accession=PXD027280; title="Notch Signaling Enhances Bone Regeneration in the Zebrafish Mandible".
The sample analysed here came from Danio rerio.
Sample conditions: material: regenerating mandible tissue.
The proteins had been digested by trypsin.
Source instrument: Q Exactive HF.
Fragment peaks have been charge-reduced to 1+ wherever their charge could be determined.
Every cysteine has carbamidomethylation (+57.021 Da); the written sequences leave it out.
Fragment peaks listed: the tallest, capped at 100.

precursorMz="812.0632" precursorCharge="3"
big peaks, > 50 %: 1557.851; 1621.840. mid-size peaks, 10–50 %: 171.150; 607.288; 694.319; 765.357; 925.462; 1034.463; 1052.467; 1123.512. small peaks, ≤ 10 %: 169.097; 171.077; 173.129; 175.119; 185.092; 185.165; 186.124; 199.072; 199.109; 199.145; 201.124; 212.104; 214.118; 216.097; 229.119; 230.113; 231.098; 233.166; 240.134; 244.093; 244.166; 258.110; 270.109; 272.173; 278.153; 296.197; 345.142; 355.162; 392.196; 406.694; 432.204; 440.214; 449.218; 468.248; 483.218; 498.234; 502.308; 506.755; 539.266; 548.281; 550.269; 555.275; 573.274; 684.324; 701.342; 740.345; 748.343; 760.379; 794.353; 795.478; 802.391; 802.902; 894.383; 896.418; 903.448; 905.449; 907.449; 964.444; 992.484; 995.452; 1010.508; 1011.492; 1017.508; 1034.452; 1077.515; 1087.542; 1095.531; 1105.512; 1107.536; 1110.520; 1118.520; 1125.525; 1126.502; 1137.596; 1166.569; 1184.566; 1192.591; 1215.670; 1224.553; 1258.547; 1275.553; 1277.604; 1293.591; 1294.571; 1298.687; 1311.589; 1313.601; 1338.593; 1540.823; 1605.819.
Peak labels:
1052.467 y11
765.357 y8
694.319 y7
171.150 a2
1123.512 y12
607.288 y6
1034.463 y21^2
355.162 int. PAAD
1311.589 y14
995.452 y10
199.145 b2
449.218 y4
468.248 int. PAADL
1224.553 y13
550.269 y5
1293.591 y14-H2O
894.383 y9
1105.512 y12-H2O
212.104 int. TAG-H2O
240.134 int. PAA
1010.508 b10
258.110 int. AAD
748.343 y8-NH3
278.153 y2
1034.452 y11-H2O
1294.571 y14-NH3
345.142 int. SEQ
555.275 int. PAADLS
230.113 int. TAG
498.234 y10^2
392.196 y3
216.097 int. ASG
296.197 b3
1118.520 y23^2
Putative IDs:
* VVPAADLSEQISTAGTEASGTGNMK	0.99
Formula: C100H168N28O40S
Calculated monoisotopic mass: 2433.1693 Da
Precursor error: -0.6 ppm
Cleavages seen: 17 of 24
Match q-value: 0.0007
Species: Danio rerio
Residues the ladder does not order: A5-Q10, M24-K25